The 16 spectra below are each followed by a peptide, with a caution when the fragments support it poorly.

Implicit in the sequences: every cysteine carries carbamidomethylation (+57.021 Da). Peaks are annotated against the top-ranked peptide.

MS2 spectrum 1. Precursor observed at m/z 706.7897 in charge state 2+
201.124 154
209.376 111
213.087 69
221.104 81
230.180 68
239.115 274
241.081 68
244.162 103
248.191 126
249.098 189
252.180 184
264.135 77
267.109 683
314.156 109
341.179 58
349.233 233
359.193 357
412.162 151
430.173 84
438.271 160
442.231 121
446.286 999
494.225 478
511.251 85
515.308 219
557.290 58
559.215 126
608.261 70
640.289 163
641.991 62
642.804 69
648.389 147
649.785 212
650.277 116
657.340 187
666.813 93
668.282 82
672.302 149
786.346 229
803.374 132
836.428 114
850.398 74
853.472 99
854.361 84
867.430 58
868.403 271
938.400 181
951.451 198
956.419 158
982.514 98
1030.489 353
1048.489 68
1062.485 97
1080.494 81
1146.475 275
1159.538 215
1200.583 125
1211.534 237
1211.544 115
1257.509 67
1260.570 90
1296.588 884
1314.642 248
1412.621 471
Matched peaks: 359.193 (y3), 854.361 (y7), 1146.475 (y9), 267.109 (b2), 430.173 (b3), 559.215 (b4), 672.302 (b5), 786.346 (b6), 341.179 (y3-H2O), 442.231 (y4-H3PO4), 1048.489 (y9-H3PO4), 1257.509 (y10-H2O), 249.098 (b2-H2O), 412.162 (b3-H2O), 956.419 (b8-H3PO4), 239.115 (a2)
Top candidate: HEYELNST[+79.9663]PDK
Conf.: fairly confident
Other possibilities: HEYELNS[+79.9663]TPDK (doubtful)
Too few site-determining ions to place the modification firmly.
Mods: phosphorylation on T8
Chemical formula: C57H86N15O25P
Calculated mass: 1411.5657 Da
Intensity explained: 26%
Source protein: Protein TASOR (TASOR, Q9UK61)
Protein positions: 812-822

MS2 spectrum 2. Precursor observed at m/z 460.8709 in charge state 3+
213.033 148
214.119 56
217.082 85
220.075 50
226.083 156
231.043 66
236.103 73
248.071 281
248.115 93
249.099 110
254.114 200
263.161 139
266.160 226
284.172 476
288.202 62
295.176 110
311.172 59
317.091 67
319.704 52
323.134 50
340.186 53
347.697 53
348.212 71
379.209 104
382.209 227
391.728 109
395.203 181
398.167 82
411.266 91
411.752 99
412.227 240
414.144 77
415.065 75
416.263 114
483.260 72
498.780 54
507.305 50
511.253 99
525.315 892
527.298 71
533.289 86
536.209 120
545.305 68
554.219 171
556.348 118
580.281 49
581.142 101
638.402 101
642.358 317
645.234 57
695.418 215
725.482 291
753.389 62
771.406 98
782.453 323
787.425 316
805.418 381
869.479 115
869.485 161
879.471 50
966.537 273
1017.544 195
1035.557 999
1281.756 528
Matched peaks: 284.172 (y2), 412.227 (y3), 525.315 (y4), 263.161 (y4 2+), 638.402 (y5), 319.704 (y5 2+), 695.418 (y6), 348.212 (y6 2+), 782.453 (y7), 391.728 (y7 2+), 869.485 (y8), 966.537 (y9), 248.071 (b2), 415.065 (b3), 266.160 (y2-H2O), 395.203 (y3-NH3), 507.305 (y4-H2O), 1035.557 (y10-H3PO4), 317.091 (b3-H3PO4), 414.144 (b4-H3PO4), 581.142 (b5-H2O), 645.234 (b7-H3PO4), 220.075 (a2), 379.209 (int. IQH)
Top candidate: SCS[+79.9663]PSSGIIQHK
Conf.: fairly confident
Mods: phosphorylation on S3
Chemical formula: C53H90N17O22PS
Calculated mass: 1379.5905 Da
Intensity explained: 50%
Source protein: Zinc finger protein 655 (ZNF655, Q8N720)
Protein positions: 283-294

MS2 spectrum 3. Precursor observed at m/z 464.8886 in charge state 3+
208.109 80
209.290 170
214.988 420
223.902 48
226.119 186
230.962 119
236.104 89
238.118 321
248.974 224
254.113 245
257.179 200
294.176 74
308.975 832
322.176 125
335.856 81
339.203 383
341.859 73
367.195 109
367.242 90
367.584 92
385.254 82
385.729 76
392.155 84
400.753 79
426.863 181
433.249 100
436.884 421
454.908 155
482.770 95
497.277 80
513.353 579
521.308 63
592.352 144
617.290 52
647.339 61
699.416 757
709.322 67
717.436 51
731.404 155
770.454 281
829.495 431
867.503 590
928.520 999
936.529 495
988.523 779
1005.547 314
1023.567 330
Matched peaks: 513.353 (y4), 257.179 (y4 2+), 699.416 (y6), 770.454 (y7), 385.729 (y7 2+), 867.503 (y8), 936.529 (y9-H3PO4), 1023.567 (y10-H3PO4), 254.113 (b3-H2O), 226.119 (int. PAG)
Top candidate: EAASS[+79.9663]PAGEPLRK
Conf.: leaning
Other possibilities: EAAS[+79.9663]SPAGEPLRK (doubtful)
Too few site-determining ions to place the modification firmly.
Source protein: NAD-dependent protein deacetylase sirtuin-1 (SIRT1, Q96EB6)
Protein positions: 23-35

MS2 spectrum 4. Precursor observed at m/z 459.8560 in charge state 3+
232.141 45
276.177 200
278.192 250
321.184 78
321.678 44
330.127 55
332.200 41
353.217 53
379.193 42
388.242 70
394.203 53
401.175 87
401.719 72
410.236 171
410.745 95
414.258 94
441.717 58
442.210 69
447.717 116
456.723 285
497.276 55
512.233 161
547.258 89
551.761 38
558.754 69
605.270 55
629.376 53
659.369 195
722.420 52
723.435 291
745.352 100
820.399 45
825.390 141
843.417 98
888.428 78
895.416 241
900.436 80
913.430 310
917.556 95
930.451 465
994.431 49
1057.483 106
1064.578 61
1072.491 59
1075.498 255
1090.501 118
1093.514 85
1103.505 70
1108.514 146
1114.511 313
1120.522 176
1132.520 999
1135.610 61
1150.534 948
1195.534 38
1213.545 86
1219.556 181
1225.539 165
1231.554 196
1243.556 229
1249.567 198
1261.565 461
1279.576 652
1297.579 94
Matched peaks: 232.141 (y2), 388.242 (y3), 659.369 (y5), 321.184 (y5-H2O 2+), 321.678 (y5-NH3 2+), 379.193 (y6-NH3 2+), 843.417 (y7-H3PO4), 930.451 (y8-H3PO4), 1093.514 (y9-H3PO4), 547.258 (y9-H3PO4 2+), 1150.534 (y10-H3PO4)
Top candidate: [+42.0106]-SGYSS[+79.9663]DRDRGR
Conf.: leaning
Other possibilities: [+42.0106]-SGYS[+79.9663]SDRDRGR (doubtful)
Too few site-determining ions to place the modification firmly.
Source protein: Probable ATP-dependent RNA helicase DDX5 (DDX5, P17844)
Protein positions: 2-12

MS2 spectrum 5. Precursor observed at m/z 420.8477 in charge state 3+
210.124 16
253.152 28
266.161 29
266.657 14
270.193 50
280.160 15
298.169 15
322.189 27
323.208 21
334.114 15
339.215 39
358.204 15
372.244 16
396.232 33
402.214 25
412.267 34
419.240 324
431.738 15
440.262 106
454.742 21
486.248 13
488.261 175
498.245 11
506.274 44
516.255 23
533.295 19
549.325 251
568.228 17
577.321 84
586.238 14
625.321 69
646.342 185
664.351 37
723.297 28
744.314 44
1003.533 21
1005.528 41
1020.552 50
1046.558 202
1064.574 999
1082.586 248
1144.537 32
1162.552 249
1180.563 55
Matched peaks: 322.189 (y2), 419.240 (y3), 210.124 (y3 2+), 586.238 (y4), 723.297 (y5), 270.193 (b2), 402.214 (y3-NH3), 488.261 (y4-H3PO4), 568.228 (y4-H2O), 625.321 (y5-H3PO4), 339.215 (b3-H3PO4), 440.262 (b4-H3PO4), 577.321 (b5-H3PO4), 744.314 (b6-H3PO4)
Top candidate: RLS[+79.9663]THS[+79.9663]PFR
Conf.: fairly confident
Other possibilities: RLST[+79.9663]HS[+79.9663]PFR (doubtful)
Too few site-determining ions to place the modification firmly.
Mods: phosphorylation on S3 and phosphorylation on S6
Chemical formula: C48H79N17O19P2
Calculated mass: 1259.5213 Da
Intensity explained: 27%
Source protein: Protein 4.1 (EPB41, P11171)
Protein positions: 707-715

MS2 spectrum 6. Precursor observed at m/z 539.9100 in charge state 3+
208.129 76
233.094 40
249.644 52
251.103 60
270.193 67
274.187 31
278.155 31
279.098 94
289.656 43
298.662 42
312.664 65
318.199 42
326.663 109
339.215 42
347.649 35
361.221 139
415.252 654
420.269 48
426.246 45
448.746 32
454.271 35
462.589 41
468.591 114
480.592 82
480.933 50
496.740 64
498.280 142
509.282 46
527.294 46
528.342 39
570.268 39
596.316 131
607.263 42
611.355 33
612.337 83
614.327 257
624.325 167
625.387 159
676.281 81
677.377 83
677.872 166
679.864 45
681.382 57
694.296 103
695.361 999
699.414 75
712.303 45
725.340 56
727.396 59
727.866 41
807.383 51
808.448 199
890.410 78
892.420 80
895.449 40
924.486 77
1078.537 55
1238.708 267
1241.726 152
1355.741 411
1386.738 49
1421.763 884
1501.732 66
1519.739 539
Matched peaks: 274.187 (y2), 361.221 (y3), 498.280 (y4), 249.644 (y4 2+), 278.155 (y5 2+), 270.193 (b2), 712.303 (b6), 624.325 (y6-H3PO4), 312.664 (y6-H3PO4 2+), 695.361 (y7-H3PO4), 808.448 (y8-H3PO4), 339.215 (b3-H3PO4), 426.246 (b4-H3PO4), 527.294 (b5-H3PO4), 607.263 (b5-H2O), 614.327 (b6-H3PO4), 694.296 (b6-H2O), 347.649 (b6-H2O 2+), 807.383 (b7-H2O)
Top candidate: RLS[+79.9663]STSLAS[+79.9663]GHSVR
Conf.: leaning
Other possibilities: RLSS[+79.9663]TSLAS[+79.9663]GHSVR (doubtful)
Too few site-determining ions to place the modification firmly.
Source protein: Serine/threonine-protein kinase D2 (PRKD2, Q9BZL6)
Protein positions: 195-208

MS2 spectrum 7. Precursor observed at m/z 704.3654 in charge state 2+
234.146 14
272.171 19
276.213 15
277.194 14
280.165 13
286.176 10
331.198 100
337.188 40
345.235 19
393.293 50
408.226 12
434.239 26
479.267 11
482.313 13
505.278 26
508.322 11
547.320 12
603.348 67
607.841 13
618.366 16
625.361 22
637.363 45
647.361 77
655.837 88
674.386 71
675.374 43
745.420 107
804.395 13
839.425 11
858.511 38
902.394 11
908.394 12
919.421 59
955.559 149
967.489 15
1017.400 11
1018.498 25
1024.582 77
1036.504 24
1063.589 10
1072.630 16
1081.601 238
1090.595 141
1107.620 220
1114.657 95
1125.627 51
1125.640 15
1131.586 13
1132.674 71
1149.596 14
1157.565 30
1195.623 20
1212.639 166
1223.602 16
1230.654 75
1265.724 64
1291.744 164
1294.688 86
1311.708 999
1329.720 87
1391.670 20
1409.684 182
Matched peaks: 234.146 (y2), 331.198 (y3), 603.348 (y6), 674.386 (y7), 745.420 (y8), 858.511 (y9), 955.559 (y10), 1223.602 (y12), 286.176 (b3), 1024.582 (y11-H3PO4), 1125.627 (y12-H3PO4), 1157.565 (b12-NH3)
Top candidate: AITS[+79.9663]PLAAGSKPSK
Conf.: confident
Mods: phosphorylation on S4
Chemical formula: C58H103N16O22P
Calculated mass: 1406.7170 Da
Intensity explained: 17%
Source protein: HMG domain-containing protein 4 (HMGXB4, Q9UGU5)
Protein positions: 115-128

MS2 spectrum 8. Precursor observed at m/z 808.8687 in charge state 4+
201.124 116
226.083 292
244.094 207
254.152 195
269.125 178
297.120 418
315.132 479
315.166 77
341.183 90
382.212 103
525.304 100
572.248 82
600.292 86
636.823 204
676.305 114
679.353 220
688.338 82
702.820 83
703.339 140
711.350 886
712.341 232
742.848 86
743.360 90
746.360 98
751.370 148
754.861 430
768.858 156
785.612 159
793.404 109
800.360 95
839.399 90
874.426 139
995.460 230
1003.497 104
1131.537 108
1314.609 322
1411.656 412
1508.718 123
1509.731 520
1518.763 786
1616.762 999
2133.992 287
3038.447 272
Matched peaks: 688.338 (y5), 1314.609 (y11), 1411.656 (y12), 1508.718 (y13), 754.861 (y13 2+), 244.094 (b2), 315.132 (b3), 874.426 (y15-H3PO4 2+), 2133.992 (y18-H3PO4), 1131.537 (y19-H3PO4 2+), 226.083 (b2-H2O), 297.120 (b3-H2O)
Top candidate: ENALSSGTLQEEQRT[+79.9663]PPPGQDTQQFHEK
Conf.: tentative
Other possibilities: ENALSS[+79.9663]GTLQEEQRTPPPGQDTQQFHEK (doubtful); ENALS[+79.9663]SGTLQEEQRTPPPGQDTQQFHEK (doubtful); ENALSSGT[+79.9663]LQEEQRTPPPGQDTQQFHEK (doubtful)
Too few site-determining ions to place the modification firmly.
Source protein: A-kinase anchor protein 13 (AKAP13, Q12802)
Protein positions: 939-966

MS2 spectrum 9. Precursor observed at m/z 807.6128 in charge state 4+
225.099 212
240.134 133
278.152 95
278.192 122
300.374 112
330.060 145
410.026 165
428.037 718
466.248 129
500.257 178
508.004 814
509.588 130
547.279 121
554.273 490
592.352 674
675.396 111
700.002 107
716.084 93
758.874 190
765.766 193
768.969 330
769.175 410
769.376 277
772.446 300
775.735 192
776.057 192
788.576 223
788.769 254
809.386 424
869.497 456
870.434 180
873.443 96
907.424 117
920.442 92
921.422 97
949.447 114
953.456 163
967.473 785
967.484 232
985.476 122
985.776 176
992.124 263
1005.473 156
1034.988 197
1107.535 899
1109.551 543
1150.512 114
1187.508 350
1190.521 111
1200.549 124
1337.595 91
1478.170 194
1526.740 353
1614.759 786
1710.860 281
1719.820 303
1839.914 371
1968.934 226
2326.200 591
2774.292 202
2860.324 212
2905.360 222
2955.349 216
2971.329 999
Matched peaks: 1710.860 (y14), 1839.914 (y15), 920.442 (y15 2+), 1968.934 (y16), 225.099 (b2), 2905.360 (y26-H3PO4), 2955.349 (b27-H3PO4), 1478.170 (b27-H3PO4 2+)
Top candidate: SHPGQGRSGES[+79.9663]VEEVPLYGNLHY[+79.9663]LQTGR
Conf.: doubtful
Other possibilities: SHPGQGRS[+79.9663]GESVEEVPLYGNLHY[+79.9663]LQTGR (doubtful); S[+79.9663]HPGQGRSGESVEEVPLYGNLHY[+79.9663]LQTGR (doubtful); SHPGQGRSGESVEEVPLY[+79.9663]GNLHY[+79.9663]LQTGR (doubtful)
Too few site-determining ions to place the modification firmly.

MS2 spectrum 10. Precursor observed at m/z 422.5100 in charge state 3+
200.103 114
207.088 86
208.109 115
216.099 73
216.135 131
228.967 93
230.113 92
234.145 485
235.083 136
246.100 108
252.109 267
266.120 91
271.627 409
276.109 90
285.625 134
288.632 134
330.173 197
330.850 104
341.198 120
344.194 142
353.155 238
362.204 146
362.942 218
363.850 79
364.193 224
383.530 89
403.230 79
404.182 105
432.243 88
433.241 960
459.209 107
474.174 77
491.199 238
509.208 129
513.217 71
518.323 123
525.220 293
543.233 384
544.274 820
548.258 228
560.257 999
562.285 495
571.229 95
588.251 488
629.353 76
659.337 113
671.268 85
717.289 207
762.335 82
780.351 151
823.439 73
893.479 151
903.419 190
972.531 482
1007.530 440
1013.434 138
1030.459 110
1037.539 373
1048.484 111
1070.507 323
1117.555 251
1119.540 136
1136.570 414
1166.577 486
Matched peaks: 234.145 (y2), 362.204 (y3), 433.241 (y4), 562.285 (y5), 659.337 (y6), 330.173 (y6 2+), 216.099 (b2), 353.155 (b3), 216.135 (y2-H2O), 344.194 (y3-H2O), 544.274 (y5-H2O), 509.208 (b5-H3PO4)
Top candidate: TNHSS[+79.9663]PEAQSK
Conf.: tentative
Other possibilities: TNHS[+79.9663]SPEAQSK (tentative)
Too few site-determining ions to place the modification firmly.
Source protein: Mitogen-activated protein kinase kinase kinase kinase 4 (MAP4K4, O95819)
Protein positions: 576-586

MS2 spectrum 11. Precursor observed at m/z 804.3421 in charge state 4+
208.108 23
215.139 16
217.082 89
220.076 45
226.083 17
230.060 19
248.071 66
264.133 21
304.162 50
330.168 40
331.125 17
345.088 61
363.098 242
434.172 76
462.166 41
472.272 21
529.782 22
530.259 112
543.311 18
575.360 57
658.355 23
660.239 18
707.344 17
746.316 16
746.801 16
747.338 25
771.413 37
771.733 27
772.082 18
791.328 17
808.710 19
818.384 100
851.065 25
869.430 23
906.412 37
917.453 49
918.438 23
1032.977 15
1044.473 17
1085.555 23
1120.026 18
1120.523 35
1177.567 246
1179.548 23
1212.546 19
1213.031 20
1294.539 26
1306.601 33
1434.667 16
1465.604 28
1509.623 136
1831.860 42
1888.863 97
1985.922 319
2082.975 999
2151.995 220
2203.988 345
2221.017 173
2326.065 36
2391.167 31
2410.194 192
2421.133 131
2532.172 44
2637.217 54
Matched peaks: 304.162 (y2), 530.259 (y4), 658.355 (y5), 818.384 (y6), 917.453 (y7), 1177.567 (y9), 1306.601 (y10), 1434.667 (y11), 1831.860 (y14), 1888.863 (y15), 1985.922 (y16), 2082.975 (y17), 248.071 (b2), 363.098 (b3), 462.166 (b4), 791.328 (b7), 1032.977 (y17-H2O 2+), 2151.995 (y18-H3PO4), 1120.026 (y19-H3PO4 2+), 2326.065 (y20-H3PO4), 230.060 (b2-H2O), 345.088 (b3-H2O), 220.076 (a2), 434.172 (a4), 217.082 (int. SE), 330.168 (int. SEL), 1120.523 (y19-H3PO4 2+ M+1)
Top candidate: CSDVSELSSS[+79.9663]PPGPYHQEPYVCKPEER
Conf.: leaning
Other possibilities: CSDVSELSS[+79.9663]SPPGPYHQEPYVCKPEER (doubtful)
Too few site-determining ions to place the modification firmly.
Source protein: 5'-AMP-activated protein kinase subunit beta-1 (PRKAB1, Q9Y478)
Protein positions: 173-199

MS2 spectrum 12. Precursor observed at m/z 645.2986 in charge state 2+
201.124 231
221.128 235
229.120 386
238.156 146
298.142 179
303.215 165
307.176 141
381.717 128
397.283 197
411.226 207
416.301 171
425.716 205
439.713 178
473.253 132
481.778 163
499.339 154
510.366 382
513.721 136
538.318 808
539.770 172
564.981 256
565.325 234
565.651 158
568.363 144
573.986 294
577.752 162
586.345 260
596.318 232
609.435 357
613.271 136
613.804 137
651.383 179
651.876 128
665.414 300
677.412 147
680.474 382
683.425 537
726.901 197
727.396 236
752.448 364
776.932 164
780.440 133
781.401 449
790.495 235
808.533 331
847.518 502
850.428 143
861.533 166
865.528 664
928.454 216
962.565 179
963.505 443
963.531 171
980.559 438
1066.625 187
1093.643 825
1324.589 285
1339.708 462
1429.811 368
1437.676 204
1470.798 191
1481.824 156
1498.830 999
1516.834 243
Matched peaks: 303.215 (y2), 416.301 (y3), 781.401 (y6), 229.120 (b2), 499.339 (y4-H3PO4), 683.425 (y6-H3PO4), 850.428 (y7-H3PO4), 425.716 (y7-H3PO4 2+), 963.505 (y8-H3PO4), 539.770 (y9-H3PO4 2+), 411.226 (b4-H3PO4), 201.124 (a2), 596.318 (p-H3PO4 2+)
Top candidate: IDIS[+79.9663]PST[+79.9663]LRK
Conf.: leaning
Other possibilities: IDIS[+79.9663]PS[+79.9663]TLRK (doubtful)
Too few site-determining ions to place the modification firmly.
Source protein: Bcl-2-associated transcription factor 1 (BCLAF1, Q9NYF8)
Protein positions: 655-664

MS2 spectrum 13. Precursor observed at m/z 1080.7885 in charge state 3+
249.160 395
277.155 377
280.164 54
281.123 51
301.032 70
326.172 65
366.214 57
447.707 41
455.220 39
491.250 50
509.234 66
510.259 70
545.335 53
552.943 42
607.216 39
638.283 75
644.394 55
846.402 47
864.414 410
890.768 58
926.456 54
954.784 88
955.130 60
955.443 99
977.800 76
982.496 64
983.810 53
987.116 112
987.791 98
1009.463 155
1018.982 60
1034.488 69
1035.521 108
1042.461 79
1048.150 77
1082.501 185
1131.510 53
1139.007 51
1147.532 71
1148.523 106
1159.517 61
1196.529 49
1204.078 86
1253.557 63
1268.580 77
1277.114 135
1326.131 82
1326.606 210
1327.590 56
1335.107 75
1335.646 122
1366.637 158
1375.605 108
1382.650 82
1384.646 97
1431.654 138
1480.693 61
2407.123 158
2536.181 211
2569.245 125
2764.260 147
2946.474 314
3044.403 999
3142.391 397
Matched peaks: 510.259 (y4), 864.414 (y7), 1159.517 (y9), 1196.529 (y20 2+), 1431.654 (y24 2+), 987.116 (y25 3+), 607.216 (b5), 846.402 (y7-H2O), 1147.532 (y20-H3PO4 2+), 2407.123 (y21-H3PO4), 1204.078 (y21-H3PO4 2+), 2536.181 (y22-H3PO4), 1268.580 (y22-H3PO4 2+), 1326.131 (y23-H3PO4 2+), 2764.260 (y24-H3PO4), 1382.650 (y24-H3PO4 2+), 281.123 (b3-H3PO4), 509.234 (b5-H3PO4), 638.283 (b6-H3PO4), 1009.463 (b9-H3PO4), 1048.150 (p-H3PO4 3+), 326.172 (int. PLD), 455.220 (int. PLDE)
Top candidate: NS[+79.9663]PLDELEEGEIRSDSETS[+79.9663]KPQESFEK
Conf.: leaning
Other possibilities: NS[+79.9663]PLDELEEGEIRS[+79.9663]DSETSKPQESFEK (doubtful); NS[+79.9663]PLDELEEGEIRSDS[+79.9663]ETSKPQESFEK (doubtful); NS[+79.9663]PLDELEEGEIRSDSET[+79.9663]SKPQESFEK (doubtful)
Too few site-determining ions to place the modification firmly.
Source protein: CASP8-associated protein 2 (CASP8AP2, Q9UKL3)
Protein positions: 927-953

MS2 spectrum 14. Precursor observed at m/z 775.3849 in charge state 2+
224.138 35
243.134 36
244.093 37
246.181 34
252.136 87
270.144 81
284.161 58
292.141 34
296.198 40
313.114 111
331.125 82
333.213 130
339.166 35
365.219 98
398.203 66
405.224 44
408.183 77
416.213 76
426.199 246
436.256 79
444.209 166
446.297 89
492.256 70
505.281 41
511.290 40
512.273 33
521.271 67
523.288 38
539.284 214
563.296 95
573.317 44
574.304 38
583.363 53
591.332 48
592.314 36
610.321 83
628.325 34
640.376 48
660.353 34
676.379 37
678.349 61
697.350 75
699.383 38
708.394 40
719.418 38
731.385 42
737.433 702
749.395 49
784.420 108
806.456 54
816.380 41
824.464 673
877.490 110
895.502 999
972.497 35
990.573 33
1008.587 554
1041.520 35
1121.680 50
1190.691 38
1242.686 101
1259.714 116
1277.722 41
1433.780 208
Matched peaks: 246.181 (y2), 333.213 (y3), 446.297 (y4), 583.363 (y5), 640.376 (y6), 737.433 (y7), 824.464 (y8), 895.502 (y9), 1008.587 (y10), 1121.680 (y11), 719.418 (y7-H2O), 806.456 (y8-H2O), 877.490 (y9-H2O), 990.573 (y10-H2O), 1190.691 (y12-H2O), 1277.722 (y13-H3PO4), 244.093 (b3-H3PO4), 331.125 (b4-H3PO4), 444.209 (b5-H3PO4), 628.325 (b7-H3PO4), 292.141 (int. PGH), 405.224 (int. PGHI), 492.256 (int. PGHIS)
Top candidate: SSS[+79.9663]SLLASPGHISVK
Conf.: doubtful
Other possibilities: SSSS[+79.9663]LLASPGHISVK (doubtful); SS[+79.9663]SSLLASPGHISVK (doubtful); S[+79.9663]SSSLLASPGHISVK (doubtful)
Too few site-determining ions to place the modification firmly.
Source protein: Extended synaptotagmin-2 (ESYT2, A0FGR8)
Protein positions: 736-750

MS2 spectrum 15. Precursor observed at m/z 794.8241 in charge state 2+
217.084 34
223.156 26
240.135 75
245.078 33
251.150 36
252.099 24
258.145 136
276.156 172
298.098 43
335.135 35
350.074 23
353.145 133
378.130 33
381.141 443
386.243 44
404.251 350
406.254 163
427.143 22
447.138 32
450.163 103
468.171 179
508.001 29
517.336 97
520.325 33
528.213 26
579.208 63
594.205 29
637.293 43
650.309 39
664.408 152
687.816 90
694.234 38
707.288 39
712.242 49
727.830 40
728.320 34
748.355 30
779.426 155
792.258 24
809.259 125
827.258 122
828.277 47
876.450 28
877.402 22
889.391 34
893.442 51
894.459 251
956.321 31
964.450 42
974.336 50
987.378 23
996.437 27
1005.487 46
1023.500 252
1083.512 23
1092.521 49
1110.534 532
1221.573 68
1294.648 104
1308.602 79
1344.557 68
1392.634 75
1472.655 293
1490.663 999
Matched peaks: 276.156 (y2), 404.251 (y3), 517.336 (y4), 664.408 (y5), 779.426 (y6), 894.459 (y7), 1023.500 (y8), 1110.534 (y9), 350.074 (b3), 258.145 (y2-H2O), 386.243 (y3-H2O), 876.450 (y7-H2O), 1005.487 (y8-H2O), 1092.521 (y9-H2O), 1221.573 (y10-H2O), 1308.602 (y11-H3PO4), 252.099 (b3-H3PO4), 381.141 (b4-H3PO4), 468.171 (b5-H3PO4), 712.242 (b7-H3PO4), 974.336 (b9-H3PO4), 1344.557 (b12-H3PO4), 217.084 (int. ES), 245.078 (int. ED), 378.130 (int. DDF), 447.138 (int. SEDD)
Top candidate: [-17.0265]-QAS[+79.9663]ESEDDFIKEK
Conf.: confident
Mods: cyclisation to pyroglutamate on the N-terminus and phosphorylation on S3
Chemical formula: C64H98N15O30P
Calculated mass: 1587.6342 Da
Intensity explained: 51%
Source protein: Ubinuclein-1 (UBN1, Q9NPG3)
Protein positions: 171-183

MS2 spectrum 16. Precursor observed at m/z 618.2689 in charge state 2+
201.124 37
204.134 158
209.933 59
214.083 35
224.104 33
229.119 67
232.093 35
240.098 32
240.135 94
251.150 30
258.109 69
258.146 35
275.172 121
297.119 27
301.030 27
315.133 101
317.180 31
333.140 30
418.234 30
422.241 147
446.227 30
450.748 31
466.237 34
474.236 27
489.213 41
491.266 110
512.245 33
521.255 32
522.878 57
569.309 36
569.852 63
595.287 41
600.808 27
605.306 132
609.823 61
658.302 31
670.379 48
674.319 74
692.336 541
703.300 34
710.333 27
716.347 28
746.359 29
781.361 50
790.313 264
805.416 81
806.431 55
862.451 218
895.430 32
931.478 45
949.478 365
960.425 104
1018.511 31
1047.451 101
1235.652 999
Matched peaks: 204.134 (y2), 275.172 (y3), 422.241 (y4), 790.313 (y7), 960.425 (y9), 1047.451 (y10), 333.140 (b4), 446.227 (b5), 258.146 (y3-NH3), 491.266 (y5-H3PO4), 605.306 (y6-H3PO4), 692.336 (y7-H3PO4), 805.416 (y8-H3PO4), 862.451 (y9-H3PO4), 949.478 (y10-H3PO4), 258.109 (b3-H2O), 315.133 (b4-H2O), 418.234 (a5), 201.124 (int. LS), 214.083 (int. SSG-H2O), 232.093 (int. SSG)
Top candidate: TSSGLSNS[+79.9663]FAGK
Conf.: fairly confident
Other possibilities: TSSGLS[+79.9663]NSFAGK (doubtful)
Too few site-determining ions to place the modification firmly.
Mods: phosphorylation on S8
Chemical formula: C48H79N14O22P
Calculated mass: 1234.5231 Da
Intensity explained: 54%
Source protein: Sentrin-specific protease 1 (SENP1, Q9P0U3)
Protein positions: 125-136

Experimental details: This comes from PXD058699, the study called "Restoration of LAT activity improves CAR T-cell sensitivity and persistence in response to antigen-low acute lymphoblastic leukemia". Organism: Homo sapiens. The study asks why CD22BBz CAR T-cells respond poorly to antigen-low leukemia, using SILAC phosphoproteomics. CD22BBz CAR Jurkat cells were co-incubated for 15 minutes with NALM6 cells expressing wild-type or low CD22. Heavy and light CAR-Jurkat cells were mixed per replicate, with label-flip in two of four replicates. SDS/TCEP lysis, SP3 digestion with Lys-C/trypsin, TiO2 then Fe-NTA phosphopeptide enrichment, high-pH C18 fractionation into 12 concatenated fractions; SILAC (light/medium/heavy) analysed on Q Exactive HF-X. The digestion used trypsin. What were the spectra measured on? Q Exactive HF-X. Multiply charged fragments may be listed at their singly charged m/z, since the data were charge-deconvoluted.